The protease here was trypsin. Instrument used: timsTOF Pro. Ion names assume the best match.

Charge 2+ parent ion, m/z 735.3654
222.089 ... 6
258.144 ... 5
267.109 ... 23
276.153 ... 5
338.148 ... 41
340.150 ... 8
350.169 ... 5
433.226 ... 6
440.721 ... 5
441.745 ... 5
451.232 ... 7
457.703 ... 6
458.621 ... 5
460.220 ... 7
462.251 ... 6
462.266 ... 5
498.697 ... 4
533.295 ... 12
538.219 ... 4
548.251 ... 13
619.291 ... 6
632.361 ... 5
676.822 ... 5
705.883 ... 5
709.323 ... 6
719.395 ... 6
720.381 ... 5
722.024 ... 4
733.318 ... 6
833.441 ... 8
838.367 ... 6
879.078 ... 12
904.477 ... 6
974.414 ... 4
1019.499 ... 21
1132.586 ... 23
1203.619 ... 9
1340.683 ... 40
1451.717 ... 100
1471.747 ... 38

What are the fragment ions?
| m/z | ion |
|---|---|
| 258.144 | y2-18 |
| 267.109 | b2 |
| 276.153 | y2 |
| 338.148 | b3 |
| 433.226 | b4-18 |
| 451.232 | b4 |
| 460.220 | b9-18^2 |
| 462.251 | y4 |
| 533.295 | y5 |
| 548.251 | b11^2 |
| 619.291 | b6-18 |
| 632.361 | y6 |
| 719.395 | y7 |
| 733.318 | b7-18 |
| 833.441 | y8 |
| 838.367 | b8 |
| 904.477 | y9 |
| 1019.499 | y10 |
| 1132.586 | y11 |
| 1203.619 | y12 |
| 1340.683 | y13 |

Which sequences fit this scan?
{"EHALDANSVASVEK": "99%"}

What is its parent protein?
ATP synthase subunit delta (atpH, Q57B85), residues 21 to 34.

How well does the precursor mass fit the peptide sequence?
The calculated value is m/z 735.3652, and the resulting error is +0.3 ppm.

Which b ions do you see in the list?
b2, b3, b4, b8 and b11.

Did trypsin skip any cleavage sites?
No.